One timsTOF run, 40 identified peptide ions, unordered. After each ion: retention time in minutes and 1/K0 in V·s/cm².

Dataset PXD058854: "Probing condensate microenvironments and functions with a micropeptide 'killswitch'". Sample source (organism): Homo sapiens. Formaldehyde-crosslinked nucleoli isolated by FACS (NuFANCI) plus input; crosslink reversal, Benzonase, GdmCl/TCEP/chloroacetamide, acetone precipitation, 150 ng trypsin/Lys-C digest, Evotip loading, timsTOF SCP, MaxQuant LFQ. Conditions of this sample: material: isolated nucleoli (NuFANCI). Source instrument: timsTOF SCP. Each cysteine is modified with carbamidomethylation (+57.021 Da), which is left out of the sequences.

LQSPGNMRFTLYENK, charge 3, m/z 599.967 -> 1/K0 0.814, RT 34.9 min
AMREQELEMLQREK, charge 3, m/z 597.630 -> 1/K0 0.879, RT 25.2 min
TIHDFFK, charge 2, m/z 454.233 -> 1/K0 0.794, RT 26.8 min
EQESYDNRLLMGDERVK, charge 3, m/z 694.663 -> 1/K0 0.931, RT 26.4 min
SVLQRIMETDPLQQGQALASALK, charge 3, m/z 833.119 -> 1/K0 0.964, RT 56.0 min
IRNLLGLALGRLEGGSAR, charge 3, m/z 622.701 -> 1/K0 0.919, RT 47.2 min
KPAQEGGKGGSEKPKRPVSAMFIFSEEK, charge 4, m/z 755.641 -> 1/K0 0.951, RT 28.5 min
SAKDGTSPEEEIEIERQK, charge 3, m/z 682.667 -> 1/K0 0.920, RT 20.5 min
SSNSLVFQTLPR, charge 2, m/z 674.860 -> 1/K0 0.957, RT 38.3 min
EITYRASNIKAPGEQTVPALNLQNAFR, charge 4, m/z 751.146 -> 1/K0 1.035, RT 42.4 min
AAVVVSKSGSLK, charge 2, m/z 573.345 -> 1/K0 0.931, RT 15.9 min
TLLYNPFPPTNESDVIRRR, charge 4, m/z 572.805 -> 1/K0 0.833, RT 39.6 min
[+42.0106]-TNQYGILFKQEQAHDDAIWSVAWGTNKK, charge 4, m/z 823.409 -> 1/K0 1.029, RT 48.7 min
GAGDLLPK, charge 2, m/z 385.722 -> 1/K0 0.718, RT 24.5 min
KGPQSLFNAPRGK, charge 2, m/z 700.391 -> 1/K0 0.954, RT 19.6 min
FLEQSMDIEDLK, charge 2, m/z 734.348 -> 1/K0 1.017, RT 40.8 min
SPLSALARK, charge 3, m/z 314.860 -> 1/K0 0.652, RT 21.8 min
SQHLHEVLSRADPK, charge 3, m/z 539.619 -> 1/K0 0.801, RT 15.5 min
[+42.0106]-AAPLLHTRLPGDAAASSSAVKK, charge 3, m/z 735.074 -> 1/K0 1.005, RT 33.9 min
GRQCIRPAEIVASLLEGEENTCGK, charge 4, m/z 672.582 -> 1/K0 0.962, RT 49.6 min
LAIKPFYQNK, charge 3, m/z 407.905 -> 1/K0 0.756, RT 29.1 min
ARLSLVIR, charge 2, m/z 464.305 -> 1/K0 0.828, RT 28.4 min
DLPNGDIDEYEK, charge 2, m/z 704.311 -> 1/K0 0.962, RT 27.6 min
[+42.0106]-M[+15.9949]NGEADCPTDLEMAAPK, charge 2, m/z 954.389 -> 1/K0 1.125, RT 33.5 min
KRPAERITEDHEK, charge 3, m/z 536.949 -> 1/K0 0.762, RT 10.6 min
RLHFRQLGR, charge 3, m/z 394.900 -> 1/K0 0.707, RT 15.8 min
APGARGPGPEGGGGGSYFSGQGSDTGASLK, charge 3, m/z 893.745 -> 1/K0 0.966, RT 25.7 min
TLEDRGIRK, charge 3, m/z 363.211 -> 1/K0 0.666, RT 11.3 min
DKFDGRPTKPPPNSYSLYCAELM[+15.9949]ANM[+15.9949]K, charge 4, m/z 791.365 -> 1/K0 0.899, RT 39.8 min
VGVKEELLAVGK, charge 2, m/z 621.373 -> 1/K0 0.948, RT 30.3 min
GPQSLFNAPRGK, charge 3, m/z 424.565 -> 1/K0 0.726, RT 23.5 min
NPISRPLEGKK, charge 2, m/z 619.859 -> 1/K0 0.921, RT 13.1 min
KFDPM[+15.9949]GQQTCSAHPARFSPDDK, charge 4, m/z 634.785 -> 1/K0 0.865, RT 22.9 min
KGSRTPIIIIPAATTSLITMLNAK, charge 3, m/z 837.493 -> 1/K0 0.998, RT 58.7 min
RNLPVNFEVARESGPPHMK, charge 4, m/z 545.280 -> 1/K0 0.810, RT 29.3 min
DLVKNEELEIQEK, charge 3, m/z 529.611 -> 1/K0 0.820, RT 28.7 min
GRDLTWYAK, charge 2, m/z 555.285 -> 1/K0 0.876, RT 23.2 min
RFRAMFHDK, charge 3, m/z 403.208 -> 1/K0 0.729, RT 14.2 min
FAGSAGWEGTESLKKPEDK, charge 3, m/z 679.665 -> 1/K0 0.952, RT 24.6 min
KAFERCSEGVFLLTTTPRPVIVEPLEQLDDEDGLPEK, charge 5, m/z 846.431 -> 1/K0 1.031, RT 52.4 min